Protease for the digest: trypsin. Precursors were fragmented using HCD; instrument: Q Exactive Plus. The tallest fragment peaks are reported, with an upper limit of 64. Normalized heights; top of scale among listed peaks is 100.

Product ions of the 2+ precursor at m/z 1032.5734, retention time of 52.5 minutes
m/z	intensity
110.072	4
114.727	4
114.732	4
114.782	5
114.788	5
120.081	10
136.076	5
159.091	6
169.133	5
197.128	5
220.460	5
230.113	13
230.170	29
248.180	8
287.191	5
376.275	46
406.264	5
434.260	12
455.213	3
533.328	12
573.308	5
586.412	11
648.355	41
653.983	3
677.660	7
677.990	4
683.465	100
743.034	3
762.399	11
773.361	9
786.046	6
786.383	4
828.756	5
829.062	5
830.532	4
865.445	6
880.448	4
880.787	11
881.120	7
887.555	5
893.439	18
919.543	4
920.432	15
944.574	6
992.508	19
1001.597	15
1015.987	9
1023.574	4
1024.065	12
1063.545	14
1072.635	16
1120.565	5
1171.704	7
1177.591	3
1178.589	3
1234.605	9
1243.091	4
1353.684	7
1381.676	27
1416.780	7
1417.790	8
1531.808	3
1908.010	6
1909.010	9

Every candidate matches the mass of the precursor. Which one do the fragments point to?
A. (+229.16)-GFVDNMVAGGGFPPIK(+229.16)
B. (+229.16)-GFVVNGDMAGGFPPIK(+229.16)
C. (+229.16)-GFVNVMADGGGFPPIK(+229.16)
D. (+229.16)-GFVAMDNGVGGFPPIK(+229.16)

Candidate A: (+229.16)-GFVDNMVAGGGFPPIK(+229.16).

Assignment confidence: firm
Fragment matches: imm F at 120.081, whole tag at 230.170, b(1) at 287.191, y(1) at 376.275, a(2) at 406.264, b(2) at 434.260, b(3) at 533.328, y(3) at 586.412, b(4) at 648.355, y(4) at 683.465, b(5) at 762.399, y(5) at 830.532, a(6) at 865.445, y(6) at 887.555, b(6) at 893.439, y(7) at 944.574, b(7) at 992.508, y(8) at 1001.597, parent-H2O 2+ at 1023.574, parent-NH3 2+ at 1024.065, b(8) at 1063.545, y(9) at 1072.635, b(9) at 1120.565, y(10) at 1171.704, b(10) at 1177.591, b(10) isotope at 1178.589, b(11) at 1234.605, a(12) at 1353.684, b(12) at 1381.676, y(12) at 1416.780, y(12) isotope at 1417.790, y(13) at 1531.808